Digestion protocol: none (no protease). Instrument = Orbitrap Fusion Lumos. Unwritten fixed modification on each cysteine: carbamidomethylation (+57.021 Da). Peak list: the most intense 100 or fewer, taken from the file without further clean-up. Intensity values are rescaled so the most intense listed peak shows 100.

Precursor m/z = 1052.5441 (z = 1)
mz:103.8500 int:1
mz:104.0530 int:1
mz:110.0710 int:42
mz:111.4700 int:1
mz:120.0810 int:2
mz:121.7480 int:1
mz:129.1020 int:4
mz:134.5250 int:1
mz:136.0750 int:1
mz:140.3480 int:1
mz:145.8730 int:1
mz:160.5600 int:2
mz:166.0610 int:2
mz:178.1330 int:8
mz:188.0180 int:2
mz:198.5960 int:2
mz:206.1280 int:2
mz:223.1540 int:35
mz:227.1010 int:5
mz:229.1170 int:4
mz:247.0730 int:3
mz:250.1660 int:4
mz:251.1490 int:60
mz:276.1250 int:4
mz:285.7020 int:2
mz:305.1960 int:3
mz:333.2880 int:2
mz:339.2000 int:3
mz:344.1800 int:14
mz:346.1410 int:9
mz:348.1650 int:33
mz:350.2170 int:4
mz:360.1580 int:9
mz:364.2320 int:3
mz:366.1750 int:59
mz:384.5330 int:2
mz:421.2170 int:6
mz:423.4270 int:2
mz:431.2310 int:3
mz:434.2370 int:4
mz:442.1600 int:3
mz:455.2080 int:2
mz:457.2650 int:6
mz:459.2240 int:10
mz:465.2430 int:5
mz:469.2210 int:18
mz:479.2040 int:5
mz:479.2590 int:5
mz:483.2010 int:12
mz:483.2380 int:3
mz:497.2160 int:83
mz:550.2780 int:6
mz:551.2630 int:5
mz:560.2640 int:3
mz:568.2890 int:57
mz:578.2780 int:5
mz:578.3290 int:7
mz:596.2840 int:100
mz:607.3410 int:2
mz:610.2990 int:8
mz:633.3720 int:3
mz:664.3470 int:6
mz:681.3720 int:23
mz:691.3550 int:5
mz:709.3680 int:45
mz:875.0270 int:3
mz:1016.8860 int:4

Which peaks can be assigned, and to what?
[(344.1800, "y_3"), (457.2650, "y_4"), (251.1490, "b_2"), (366.1750, "b_3"), (497.2160, "b_4"), (596.2840, "b_5"), (709.3680, "b_6"), (229.1170, "y_2-18"), (479.2040, "b_4-18"), (578.2780, "b_5-18"), (691.3550, "b_6-18"), (223.1540, "a_2"), (469.2210, "a_4"), (568.2890, "a_5"), (681.3720, "a_6"), (227.1010, "internal PE"), (247.0730, "internal DM"), (346.1410, "internal DMV"), (360.1580, "internal LDM"), (459.2240, "internal LDMV"), (104.0530, "immonium M"), (110.0710, "immonium H")]

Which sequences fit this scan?
1) HLDMVLPEV, probability 0.99